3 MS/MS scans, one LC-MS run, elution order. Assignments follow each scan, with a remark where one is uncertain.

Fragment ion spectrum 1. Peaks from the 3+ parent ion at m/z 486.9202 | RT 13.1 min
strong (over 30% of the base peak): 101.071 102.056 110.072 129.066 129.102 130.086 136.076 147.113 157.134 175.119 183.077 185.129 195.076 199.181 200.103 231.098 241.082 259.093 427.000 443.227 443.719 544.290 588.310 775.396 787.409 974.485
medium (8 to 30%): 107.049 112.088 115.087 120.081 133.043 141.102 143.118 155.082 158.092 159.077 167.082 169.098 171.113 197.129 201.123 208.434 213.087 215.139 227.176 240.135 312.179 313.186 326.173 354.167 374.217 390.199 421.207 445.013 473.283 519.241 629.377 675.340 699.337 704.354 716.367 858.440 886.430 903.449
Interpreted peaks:
- 147.113: y1
- 390.199: y3
- 519.241: y4
- 704.354: y5
- 775.396: y6
- 903.449: y7
- 974.485: y8
- 544.290: y9^2
- 259.093: b2
- 129.102: y1-H2O
- 130.086: y1-NH3
- 886.430: y7-NH3
- 443.227: y7-H2O^2
- 443.719: y7-NH3^2
- 241.082: b2-H2O
- 354.167: b3-H2O
- 102.056: a1
- 231.098: a2
- 313.186: int LAQ
- 101.071: imm Q
ID: EEILAQAK[+57.0215]ENEK [70%]; something unlisted [30%]

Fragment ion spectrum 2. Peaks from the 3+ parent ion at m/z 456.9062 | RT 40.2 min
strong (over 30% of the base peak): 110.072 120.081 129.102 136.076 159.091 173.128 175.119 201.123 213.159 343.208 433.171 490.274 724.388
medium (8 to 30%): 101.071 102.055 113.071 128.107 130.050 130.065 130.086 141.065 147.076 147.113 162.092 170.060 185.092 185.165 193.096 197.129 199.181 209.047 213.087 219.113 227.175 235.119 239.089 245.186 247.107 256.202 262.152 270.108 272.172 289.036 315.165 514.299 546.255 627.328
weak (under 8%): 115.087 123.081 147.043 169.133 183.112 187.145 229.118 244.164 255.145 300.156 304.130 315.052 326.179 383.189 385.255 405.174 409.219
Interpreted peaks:
- 175.119: y1
- 343.208: y3
- 490.274: y4
- 724.388: y6
- 247.107: b2
- 304.130: b3
- 433.171: b4
- 546.255: b5
- 326.179: y3-NH3
- 162.092: a1
- 219.113: a2
- 405.174: a4
- 169.133: int VP-CO
- 185.165: int LV-CO
- 197.129: int VP
- 213.159: int LV
- 235.119: int PH
- 300.156: int GEL
- 102.055: imm E
- 110.072: imm H
- 120.081: imm F
- 136.076: imm Y
ID: [+26.0157]-YGGELVPHFPAR [90%]
Modifications: an acetaldehyde adduct on the N-terminus
Bond coverage: 8 of 11
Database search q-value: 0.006
Protein match: Filamin-B (FLNB, O75369)
Order taken from the database: Y1-G2, P7-H8, P10-A11

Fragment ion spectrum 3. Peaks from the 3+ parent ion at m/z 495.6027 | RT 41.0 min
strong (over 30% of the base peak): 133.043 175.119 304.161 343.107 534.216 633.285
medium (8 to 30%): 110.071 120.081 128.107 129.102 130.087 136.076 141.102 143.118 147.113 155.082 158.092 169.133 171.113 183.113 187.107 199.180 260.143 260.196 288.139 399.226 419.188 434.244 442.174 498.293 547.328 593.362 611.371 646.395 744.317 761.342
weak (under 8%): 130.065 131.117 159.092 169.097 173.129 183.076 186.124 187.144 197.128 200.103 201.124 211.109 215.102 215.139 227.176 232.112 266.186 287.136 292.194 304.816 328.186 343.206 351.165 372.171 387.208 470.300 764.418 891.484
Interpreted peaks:
- 175.119: y1
- 304.161: y2
- 419.188: y3
- 534.216: y4
- 633.285: y5
- 761.342: y6
- 399.226: b3
- 498.293: b4
- 611.371: b5
- 158.092: y1-NH3
- 287.136: y2-NH3
- 744.317: y6-NH3
- 372.171: y6-H2O^2
- 266.186: b2-H2O
- 593.362: b5-H2O
- 128.107: a1
- 470.300: a4
- 187.107: int DV-CO
- 199.180: int LL-CO
- 215.102: int DV
- 227.176: int LL
- 328.186: int DVL
ID: [+42.0106]-LKDVLLQVDDER [90%]
Modifications: acetylation on the N-terminus
Bond coverage: 9 of 11
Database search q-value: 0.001
Protein match: Myosin-9 (MYH9, P35579)
Order taken from the database: L1-D3

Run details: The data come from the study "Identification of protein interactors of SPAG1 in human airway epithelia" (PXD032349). The biological material was derived from Homo sapiens. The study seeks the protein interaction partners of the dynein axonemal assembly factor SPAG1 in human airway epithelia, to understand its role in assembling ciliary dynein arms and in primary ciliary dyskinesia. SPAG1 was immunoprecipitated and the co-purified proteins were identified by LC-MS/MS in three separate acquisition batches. enzyme=trypsin. These are HCD spectra acquired on Q Exactive HF.